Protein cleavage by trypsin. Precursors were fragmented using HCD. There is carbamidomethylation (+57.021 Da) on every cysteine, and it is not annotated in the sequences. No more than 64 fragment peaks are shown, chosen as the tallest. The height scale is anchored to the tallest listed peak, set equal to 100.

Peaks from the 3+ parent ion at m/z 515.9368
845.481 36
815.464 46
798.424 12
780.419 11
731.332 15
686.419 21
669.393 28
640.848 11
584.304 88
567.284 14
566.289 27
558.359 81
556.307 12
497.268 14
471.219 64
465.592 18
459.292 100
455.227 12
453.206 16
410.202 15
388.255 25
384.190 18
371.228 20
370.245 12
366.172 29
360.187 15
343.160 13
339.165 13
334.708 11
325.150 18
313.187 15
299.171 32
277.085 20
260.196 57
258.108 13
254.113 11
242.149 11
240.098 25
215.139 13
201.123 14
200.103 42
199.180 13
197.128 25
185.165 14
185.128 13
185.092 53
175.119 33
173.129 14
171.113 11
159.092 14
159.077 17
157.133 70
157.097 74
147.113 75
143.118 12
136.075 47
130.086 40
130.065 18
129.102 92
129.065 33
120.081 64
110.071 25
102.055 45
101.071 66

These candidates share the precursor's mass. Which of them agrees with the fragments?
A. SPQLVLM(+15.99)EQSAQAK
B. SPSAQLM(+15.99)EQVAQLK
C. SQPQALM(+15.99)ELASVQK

B = SPSAQLM(+15.99)EQVAQLK. Matched b and y ions stand at 2 for A, 12 for B and 1 for C.

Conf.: 0.99
Marked peaks: 101.071 -> immonium Q; 102.055 -> immonium E; 129.102 -> y(1)-H2O; 130.086 -> y(1)-NH3; 143.118 -> int. VA-CO; 147.113 -> y(1); 157.097 -> a(2); 159.077 -> int. SA; 171.113 -> int. VA; 185.092 -> b(2); 200.103 -> int. AQ; 240.098 -> int. EQ-H2O; 242.149 -> int. QL; 254.113 -> b(3)-H2O; 258.108 -> int. EQ; 260.196 -> y(2); 277.085 -> int. M(+15.99)E; 299.171 -> int. QVA; 313.187 -> int. AQL; 325.150 -> b(4)-H2O; 343.160 -> b(4); 370.245 -> y(3)-H2O; 371.228 -> y(3)-NH3; 384.190 -> int. PSAQ; 388.255 -> y(3); 453.206 -> b(5)-H2O; 459.292 -> y(4); 471.219 -> b(5); 497.268 -> int. PSAQL; 556.307 -> a(6); 558.359 -> y(5); 566.289 -> b(6)-H2O; 584.304 -> b(6); 669.393 -> y(6)-NH3; 686.419 -> y(6); 731.332 -> b(7); 815.464 -> y(7)